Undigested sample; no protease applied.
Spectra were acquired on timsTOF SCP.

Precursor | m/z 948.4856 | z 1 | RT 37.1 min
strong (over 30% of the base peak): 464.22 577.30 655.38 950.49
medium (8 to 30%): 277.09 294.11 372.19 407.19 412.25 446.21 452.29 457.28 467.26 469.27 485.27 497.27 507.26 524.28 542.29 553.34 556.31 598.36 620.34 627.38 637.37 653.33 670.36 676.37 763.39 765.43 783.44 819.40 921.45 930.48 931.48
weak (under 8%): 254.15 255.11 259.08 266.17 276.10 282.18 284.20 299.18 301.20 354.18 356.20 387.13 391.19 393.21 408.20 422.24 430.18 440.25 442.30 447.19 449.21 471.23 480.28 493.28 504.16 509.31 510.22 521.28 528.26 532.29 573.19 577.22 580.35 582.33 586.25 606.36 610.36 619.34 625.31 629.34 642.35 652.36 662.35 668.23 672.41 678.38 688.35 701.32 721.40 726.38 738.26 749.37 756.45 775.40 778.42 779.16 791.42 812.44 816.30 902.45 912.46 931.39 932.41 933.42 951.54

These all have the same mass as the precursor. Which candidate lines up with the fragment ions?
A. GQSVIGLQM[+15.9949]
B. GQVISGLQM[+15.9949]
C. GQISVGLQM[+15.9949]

Answer: A
The counts of b and y ions that match are 11 for A, 8 for B and 9 for C.

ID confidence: 0.99
Peaks accounted for:
464.22 y4
577.30 y5
655.38 b7
627.38 a7
637.37 b7-H2O
294.11 y2
765.43 b8-H2O
372.19 b4
524.28 b6-H2O
412.25 internal-IGLQ
467.26 b5-H2O
783.44 b8
485.27 b5
542.29 b6
676.37 y6
457.28 a5
446.21 y4-H2O
407.19 y3
763.39 y7
930.48 precursor-H2O
447.19 y4-NH3
354.18 b4-H2O
299.18 internal-GLQ
408.20 y3 13C
276.10 y2-H2O